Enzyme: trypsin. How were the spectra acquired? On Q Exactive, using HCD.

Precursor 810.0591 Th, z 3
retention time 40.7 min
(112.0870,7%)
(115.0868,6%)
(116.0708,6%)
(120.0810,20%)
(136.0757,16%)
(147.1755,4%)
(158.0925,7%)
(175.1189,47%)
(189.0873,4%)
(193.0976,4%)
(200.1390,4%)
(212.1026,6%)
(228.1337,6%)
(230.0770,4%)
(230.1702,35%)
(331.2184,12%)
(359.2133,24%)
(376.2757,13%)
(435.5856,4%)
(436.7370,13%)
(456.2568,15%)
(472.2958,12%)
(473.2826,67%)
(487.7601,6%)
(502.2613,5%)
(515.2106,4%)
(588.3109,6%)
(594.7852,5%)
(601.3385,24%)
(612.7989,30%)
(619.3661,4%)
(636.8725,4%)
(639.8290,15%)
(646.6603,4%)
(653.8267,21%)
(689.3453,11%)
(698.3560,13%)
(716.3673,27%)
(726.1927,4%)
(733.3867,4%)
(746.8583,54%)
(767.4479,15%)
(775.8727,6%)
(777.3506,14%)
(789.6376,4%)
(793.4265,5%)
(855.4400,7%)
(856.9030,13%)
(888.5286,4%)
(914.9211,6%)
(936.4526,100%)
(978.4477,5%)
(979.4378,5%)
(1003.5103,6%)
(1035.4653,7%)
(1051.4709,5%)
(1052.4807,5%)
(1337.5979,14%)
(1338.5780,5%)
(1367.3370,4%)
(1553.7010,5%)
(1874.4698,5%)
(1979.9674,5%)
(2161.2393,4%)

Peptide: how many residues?
It has 19 residues.

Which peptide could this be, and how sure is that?
[TMT6plex]-ELEDRFASEAN[Deamidated]GYQDNIAR
Confidence: 99%

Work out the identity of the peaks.
immonium R-NH3 112.0870
immonium F 120.0810
immonium Y 136.0757
y1-NH3 158.0925
y1 175.1189
NI-CO internal 200.1390
NI internal 228.1337
DN internal 230.0770
tag ion 230.1702
a1 331.2184
b1 359.2133
b5²⁺ 436.7370
y4-NH3 456.2568
b2 472.2958
y4 473.2826
y5 588.3109
b3 601.3385
b9²⁺ 653.8267
b10²⁺ 689.3453
b4-H2O 698.3560
b4 716.3673
b11²⁺ 746.8583
b5-NH3 855.4400
b13²⁺ 856.9030
y8 936.4526
b15²⁺ 978.4477
b16²⁺ 1035.4653
y9 1051.4709
y9 M+1 1052.4807

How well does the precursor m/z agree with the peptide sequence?
The calculated m/z comes out at 810.0575, for an error of +2.0 ppm.

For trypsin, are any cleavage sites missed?
1 found, after R5.

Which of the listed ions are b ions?
b1, b2, b3, b4, b5, b9, b10, b11, b13, b15 and b16.

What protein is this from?
Desmin (Des, P31001), residues 350 to 368.